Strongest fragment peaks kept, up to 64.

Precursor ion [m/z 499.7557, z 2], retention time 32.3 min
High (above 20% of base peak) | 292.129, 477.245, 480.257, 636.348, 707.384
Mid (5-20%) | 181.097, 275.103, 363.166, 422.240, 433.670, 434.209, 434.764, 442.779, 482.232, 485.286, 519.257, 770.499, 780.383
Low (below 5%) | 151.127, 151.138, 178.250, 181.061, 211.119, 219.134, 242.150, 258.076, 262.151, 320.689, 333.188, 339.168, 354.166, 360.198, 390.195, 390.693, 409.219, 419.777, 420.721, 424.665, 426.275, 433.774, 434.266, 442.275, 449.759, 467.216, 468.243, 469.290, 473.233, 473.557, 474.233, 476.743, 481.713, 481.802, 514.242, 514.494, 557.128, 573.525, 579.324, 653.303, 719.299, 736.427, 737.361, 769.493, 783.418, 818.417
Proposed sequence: YQAGVFASR
How sure: 99%
Not ruled out: none
Theoretical neutral mass: 997.4981 Da; Mass error: -1.3 ppm; Matched intensity: 51%; Cleavages seen: 6 of 8; Residues the ladder does not order: Y1-Q2, S8-R9
Fragment annotation:
- 262.151: y2
- 333.188: y3
- 480.257: y4
- 579.324: y5
- 636.348: y6
- 707.384: y7
- 292.129: b2
- 363.166: b3
- 519.257: b5
- 737.361: b7
- 818.417: y8-NH3
- 409.219: y8-H2O 2+
- 275.103: b2-NH3

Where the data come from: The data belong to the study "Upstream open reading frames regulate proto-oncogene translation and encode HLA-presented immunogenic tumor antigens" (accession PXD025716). Source species: Homo sapiens. Recorded for this sample: material: CD34-enriched hematopoietic progenitor cells from mobilized blood; clinical group: benign (no hematological malignancy); extract: HLA class I peptides (W6/32 immunoaffinity); method: nano-LC-MS/MS, Orbitrap Fusion Lumos, CID, positive. No protease was added before measurement. Fragmentation was carried out by CID.